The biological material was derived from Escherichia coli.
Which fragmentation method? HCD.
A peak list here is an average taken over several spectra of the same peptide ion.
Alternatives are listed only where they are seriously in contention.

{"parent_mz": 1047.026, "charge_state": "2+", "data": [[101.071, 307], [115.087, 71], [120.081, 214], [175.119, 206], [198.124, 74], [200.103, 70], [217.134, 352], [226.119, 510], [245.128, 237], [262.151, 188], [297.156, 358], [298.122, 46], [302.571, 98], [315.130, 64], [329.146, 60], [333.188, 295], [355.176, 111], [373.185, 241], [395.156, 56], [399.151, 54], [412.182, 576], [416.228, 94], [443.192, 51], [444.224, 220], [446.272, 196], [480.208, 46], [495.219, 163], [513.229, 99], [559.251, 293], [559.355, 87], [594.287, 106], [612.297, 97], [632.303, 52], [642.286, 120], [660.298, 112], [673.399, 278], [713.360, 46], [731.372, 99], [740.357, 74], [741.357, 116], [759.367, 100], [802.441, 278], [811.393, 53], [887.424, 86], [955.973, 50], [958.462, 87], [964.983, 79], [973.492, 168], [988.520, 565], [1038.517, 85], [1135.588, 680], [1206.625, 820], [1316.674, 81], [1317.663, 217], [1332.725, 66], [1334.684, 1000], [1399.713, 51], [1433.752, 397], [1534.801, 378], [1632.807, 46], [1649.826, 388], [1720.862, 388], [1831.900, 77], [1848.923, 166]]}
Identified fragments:
ion	m/z
y1	175.119
y2	262.151
y3	333.188
y4	446.272
y5	559.355
y6	673.399
y7	802.441
y8	988.520
y9	1135.588
y10	1206.625
y11	1334.684
y12	1433.752
y13	1534.801
y14	1649.826
y15	1720.862
y16	1848.923
y17^2	973.492
b2	245.128
b3	373.185
b4	444.224
b5	559.251
b6	660.298
b7	759.367
b8	887.424
b9	958.462
b16	1831.900
y11-H2O	1316.674
y11-NH3	1317.663
y14-NH3	1632.807
y17-NH3^2	964.983
b3-H2O	355.176
b6-H2O	642.286
b7-H2O	741.357
a2	217.134
a4	416.228
a6	632.303
a7	731.372
precursor-NH3^2	1038.517
internal PQ-CO	198.124
internal QA	200.103
internal PQ	226.119
internal PQA	297.156
internal QAD	315.130
internal PQAD	412.182
internal PQADT	513.229
internal PQADTV	612.297
immonium Q	101.071
immonium F	120.081
Proposed peptides:
- FPQADTVQAFWENLLASR, firm, 99%
Modified residues: none | Formula: C96H141N25O28 | Calculated monoisotopic mass: 2092.0378 Da | Bond coverage: 17 of 17